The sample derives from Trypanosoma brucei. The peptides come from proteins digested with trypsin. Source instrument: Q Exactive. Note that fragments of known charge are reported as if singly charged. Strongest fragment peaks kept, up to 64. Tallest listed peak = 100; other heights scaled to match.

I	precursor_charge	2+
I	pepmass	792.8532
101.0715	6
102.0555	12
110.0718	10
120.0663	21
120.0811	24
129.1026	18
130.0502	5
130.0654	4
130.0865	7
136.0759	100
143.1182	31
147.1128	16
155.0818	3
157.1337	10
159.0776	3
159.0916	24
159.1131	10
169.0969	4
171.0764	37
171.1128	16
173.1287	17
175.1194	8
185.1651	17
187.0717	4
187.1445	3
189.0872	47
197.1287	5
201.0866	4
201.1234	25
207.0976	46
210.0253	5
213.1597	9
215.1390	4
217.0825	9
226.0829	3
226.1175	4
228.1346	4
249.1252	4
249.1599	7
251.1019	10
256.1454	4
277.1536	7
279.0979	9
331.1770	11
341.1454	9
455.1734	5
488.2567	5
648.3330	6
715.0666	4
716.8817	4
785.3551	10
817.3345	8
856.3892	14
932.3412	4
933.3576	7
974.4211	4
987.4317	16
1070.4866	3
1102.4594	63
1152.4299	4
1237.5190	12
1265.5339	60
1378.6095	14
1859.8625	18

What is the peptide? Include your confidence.
GIDTFNHAMDYLST
Confidence: 99%

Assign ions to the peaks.
y1+ at 120.0663, y2+ at 207.0976, b2+ at 171.1128, b7+ at 785.3551, b8+ at 856.3892, b9+ at 987.4317, b10+ at 1102.4594, b11+ at 1265.5339, b12+ at 1378.6095, y1-H2O+ at 102.0555, y2-H2O+ at 189.0872, a2+ at 143.1182, int(LS-CO) at 173.1287, int(LS) at 201.1234, int(DT) at 217.0825, int(TF) at 249.1252, int(YL-CO) at 249.1599, int(DY-CO) at 251.1019, int(YL) at 277.1536, int(DY) at 279.0979, int(HAMD) at 455.1734, imm(H) at 110.0718, imm(F) at 120.0811, imm(Y) at 136.0759